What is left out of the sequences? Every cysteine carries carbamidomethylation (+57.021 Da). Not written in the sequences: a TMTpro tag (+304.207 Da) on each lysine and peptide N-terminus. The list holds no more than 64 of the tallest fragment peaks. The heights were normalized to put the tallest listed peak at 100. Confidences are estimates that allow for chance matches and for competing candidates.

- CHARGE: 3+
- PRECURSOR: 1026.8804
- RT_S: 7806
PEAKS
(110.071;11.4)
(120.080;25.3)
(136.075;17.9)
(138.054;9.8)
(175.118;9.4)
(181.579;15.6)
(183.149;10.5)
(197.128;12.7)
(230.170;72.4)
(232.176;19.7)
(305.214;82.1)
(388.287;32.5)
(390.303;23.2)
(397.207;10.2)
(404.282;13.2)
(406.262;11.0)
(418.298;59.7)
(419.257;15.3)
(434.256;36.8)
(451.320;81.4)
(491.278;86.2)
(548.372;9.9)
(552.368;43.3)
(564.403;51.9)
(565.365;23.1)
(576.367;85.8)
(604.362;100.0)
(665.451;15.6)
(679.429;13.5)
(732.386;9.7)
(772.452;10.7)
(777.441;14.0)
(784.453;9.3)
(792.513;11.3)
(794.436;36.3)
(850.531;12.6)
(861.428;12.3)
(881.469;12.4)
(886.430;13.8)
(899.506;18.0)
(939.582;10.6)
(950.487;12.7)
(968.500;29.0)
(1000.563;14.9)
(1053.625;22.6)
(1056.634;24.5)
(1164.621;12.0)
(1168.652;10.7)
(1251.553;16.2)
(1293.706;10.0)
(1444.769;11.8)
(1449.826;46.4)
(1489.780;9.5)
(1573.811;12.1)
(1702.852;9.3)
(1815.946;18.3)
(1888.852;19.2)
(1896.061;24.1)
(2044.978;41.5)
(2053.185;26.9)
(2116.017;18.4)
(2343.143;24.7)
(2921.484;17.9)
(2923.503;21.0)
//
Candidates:
1. LFNDSSPVVLEESWDALNAITK, carrying a sodium ion in place of a proton (+21.982 Da) at an undetermined site (0.90)
Protein match: Stalled ribosome sensor GCN1 (Gcn1, E9PVA8) | Organism: Mus musculus
Assignments: 120.08: Imm-F, 305.21: cleaved tag, 390.30: a1, 418.30: b1, 451.32: y1, 552.37: y2, 565.37: b2, 665.45: y3, 794.44: b4, 850.53: y5, 881.47: b5, 950.49: b6-18, 968.50: b6, 1164.62: b8, 1444.77: y10, 1573.81: y11, 1702.85: y12, 1815.95: y13, 2044.98: b15, 2116.02: b16, 2343.14: b18

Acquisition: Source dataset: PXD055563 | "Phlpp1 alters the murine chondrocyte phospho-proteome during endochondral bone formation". The sample comes from Mus musculus. Sample conditions: material: chondrocytes; extract: total protein (unenriched); fraction: 08. The proteins had been digested by trypsin. The measurements were made on Orbitrap Fusion Lumos.